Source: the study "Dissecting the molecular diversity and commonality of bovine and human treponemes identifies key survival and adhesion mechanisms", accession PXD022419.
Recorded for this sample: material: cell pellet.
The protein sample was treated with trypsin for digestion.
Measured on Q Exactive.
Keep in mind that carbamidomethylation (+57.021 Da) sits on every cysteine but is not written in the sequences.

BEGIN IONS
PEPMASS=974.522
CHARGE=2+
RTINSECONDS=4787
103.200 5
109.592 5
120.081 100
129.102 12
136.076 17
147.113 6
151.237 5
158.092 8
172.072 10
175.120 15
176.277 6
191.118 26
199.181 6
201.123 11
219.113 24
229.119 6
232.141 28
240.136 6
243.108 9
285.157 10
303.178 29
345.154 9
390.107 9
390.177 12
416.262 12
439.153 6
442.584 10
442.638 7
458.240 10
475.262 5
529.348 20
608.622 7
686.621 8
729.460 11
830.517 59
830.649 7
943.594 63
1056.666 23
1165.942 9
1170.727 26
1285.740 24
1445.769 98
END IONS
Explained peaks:
175.120: y1 +R
232.141: y2 +G
303.178: y3 +A
416.262: y4 +L
529.348: y5 +L
729.460: y7 +TV
830.517: y8 +T
943.594: y9 +L
1056.666: y10 +L
1170.727: y11 +N
1285.740: y12 +D
1445.769: y13 +C
219.113: b2 +FA
390.177: b4 +NG
158.092: y1-NH3
191.118: a2
172.072: NG internal
201.123: TV internal
243.108: ANG internal
285.157: NGI internal
390.107: CDN internal
120.081: imm F
Assignment: FANGICDNLLTTVLLAGR - almost certain
Mods: only the fixed ones
Chemical formula: C85H142N24O26S
Matched intensity: 80%
Source protein: Coenzyme A biosynthesis bifunctional protein CoaBC (coaBC, A0A0B7GVH2)
Stretches of unproven order: F1-A2, N3-G4, T12-V13